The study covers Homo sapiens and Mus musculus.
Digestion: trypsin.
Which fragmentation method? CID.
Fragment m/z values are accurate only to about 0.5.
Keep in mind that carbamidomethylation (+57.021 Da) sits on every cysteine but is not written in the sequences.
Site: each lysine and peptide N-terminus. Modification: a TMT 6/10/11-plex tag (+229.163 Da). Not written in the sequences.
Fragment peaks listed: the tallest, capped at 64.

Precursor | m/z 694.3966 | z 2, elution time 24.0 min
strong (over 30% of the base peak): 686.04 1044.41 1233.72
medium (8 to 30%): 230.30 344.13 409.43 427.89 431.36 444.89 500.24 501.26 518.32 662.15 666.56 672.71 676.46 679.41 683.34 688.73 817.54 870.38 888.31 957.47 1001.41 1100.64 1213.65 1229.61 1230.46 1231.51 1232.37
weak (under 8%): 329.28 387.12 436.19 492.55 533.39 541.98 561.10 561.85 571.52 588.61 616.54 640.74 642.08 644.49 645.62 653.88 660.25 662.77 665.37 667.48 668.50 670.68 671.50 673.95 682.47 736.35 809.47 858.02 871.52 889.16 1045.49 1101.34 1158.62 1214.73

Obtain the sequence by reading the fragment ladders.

Taking the precursor at m/z 694.3966 with its charge of 2+, we get a neutral mass of 1386.779 Da.

The y series is read from the C-terminus and starts from water plus a proton (19.018):
y ion 387.12: +368.10 = an unassigned stretch
y ion 957.47: +570.35 = an unassigned stretch
y ion 1044.41: +86.94 = S
From the last y ion up to MH+: 343.38 = N with the terminal +229.16

b series read N-terminus first; origin at a proton (1.007):
b1 344.13: +343.12 = N with the terminal +229.16
b2 431.36: +87.23 = S
b3 518.32: +86.96 = S
b ion 817.54: +299.22 = tentatively L/I + W, order unknown
b ion 888.31: +70.77 = A
b ion 1001.41: +113.10 = L/I
b ion 1100.64: +99.23 = V
b ion 1213.65: +113.01 = L/I
The gap from the last b ion to the whole peptide (MH+, less water) is 156.13, which corresponds to R

Reading, N- to C-terminus: NSS(299.22 Da)ALVLR (unresolved stretches are given as masses). Read L as L or I.

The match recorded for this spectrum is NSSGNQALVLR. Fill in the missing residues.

The gap of 299.22 is GNQ, calculated 299.123.
Calculated mass 1386.778 Da; observed 1386.779 Da.

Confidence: confident, 99%
What each peak is:
* 344.13 = b1
* 387.12 = y3
* 431.36 = b2
* 500.24 = y4 or b3-H2O
* 518.32 = b3
* 682.47 = y6-NH3
* 817.54 = b6
* 870.38 = y8 or b7-H2O
* 888.31 = b7
* 889.16 = b7 isotope
* 957.47 = y9
* 1001.41 = b8
* 1044.41 = y10
* 1045.49 = y10 isotope
* 1100.64 = b9
* 1213.65 = b10
* 1214.73 = b10 isotope